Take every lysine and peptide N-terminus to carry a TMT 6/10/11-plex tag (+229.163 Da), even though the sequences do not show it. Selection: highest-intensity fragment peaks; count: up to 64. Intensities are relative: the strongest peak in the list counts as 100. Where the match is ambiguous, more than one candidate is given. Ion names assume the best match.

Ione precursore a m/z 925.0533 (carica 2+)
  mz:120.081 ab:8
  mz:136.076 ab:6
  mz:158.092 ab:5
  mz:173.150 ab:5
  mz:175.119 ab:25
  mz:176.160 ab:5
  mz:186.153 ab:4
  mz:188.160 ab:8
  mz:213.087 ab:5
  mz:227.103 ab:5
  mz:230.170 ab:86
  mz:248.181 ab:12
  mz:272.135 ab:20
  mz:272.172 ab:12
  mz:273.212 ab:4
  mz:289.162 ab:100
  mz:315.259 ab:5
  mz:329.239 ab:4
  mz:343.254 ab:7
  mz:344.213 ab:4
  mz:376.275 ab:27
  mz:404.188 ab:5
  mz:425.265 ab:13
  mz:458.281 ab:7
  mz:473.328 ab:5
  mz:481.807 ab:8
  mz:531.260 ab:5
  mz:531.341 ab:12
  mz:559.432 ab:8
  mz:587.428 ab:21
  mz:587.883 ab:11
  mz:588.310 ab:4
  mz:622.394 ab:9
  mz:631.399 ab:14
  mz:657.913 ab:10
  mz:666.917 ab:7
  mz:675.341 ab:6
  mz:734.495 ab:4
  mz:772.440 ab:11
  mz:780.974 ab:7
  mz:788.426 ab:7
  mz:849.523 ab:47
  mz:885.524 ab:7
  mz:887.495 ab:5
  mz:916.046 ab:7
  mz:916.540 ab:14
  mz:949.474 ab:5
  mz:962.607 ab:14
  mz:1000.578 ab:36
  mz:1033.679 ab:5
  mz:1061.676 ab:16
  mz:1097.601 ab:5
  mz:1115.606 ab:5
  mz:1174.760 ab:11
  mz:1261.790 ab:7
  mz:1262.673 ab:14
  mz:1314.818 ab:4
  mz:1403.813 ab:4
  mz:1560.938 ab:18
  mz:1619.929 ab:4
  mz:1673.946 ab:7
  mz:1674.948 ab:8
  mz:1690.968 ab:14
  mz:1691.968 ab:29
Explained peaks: y1 175.119, y2 289.162, y3 404.188, y5 588.310, y6 675.341, y7 788.426, y8 887.495, y9 1000.578, y10 1115.606, y11 1262.673, b1 587.428, b2 734.495, b3 849.523, b4 962.607, b5 1061.676, b6 1174.760, b6^2 587.883, b7 1261.790, b7^2 631.399, b8^2 666.917, b10 1560.938, b10^2 780.974, y1-17 158.092, y2-17 272.135, y10-18 1097.601, b7-18^2 622.394, b8-18 1314.818, b8-18^2 657.913, a1 559.432, a5 1033.679, precursor-18^2 916.046, precursor-17^2 916.540, F immonium 120.081, tag ion 230.170
Possible sequences: {"KFDLVLSALDNR": "99%"}
Elemental formula: C78[13C]8H143N19[15N]2O23; Matched intensity: 69%; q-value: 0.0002; Protein match: SUMO-activating enzyme subunit (Uba2, Q7KJV6); Location: 110-121; Species: Drosophila melanogaster

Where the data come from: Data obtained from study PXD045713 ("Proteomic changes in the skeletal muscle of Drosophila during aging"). The biological material was derived from Drosophila melanogaster. The sample: run type: fraction series; strain: w1118; material: thorax (skeletal muscle), male; mixed conditions: age 1 week and 8 weeks; fraction: 13. Cleaved with trypsin. These are HCD spectra acquired on Orbitrap Fusion.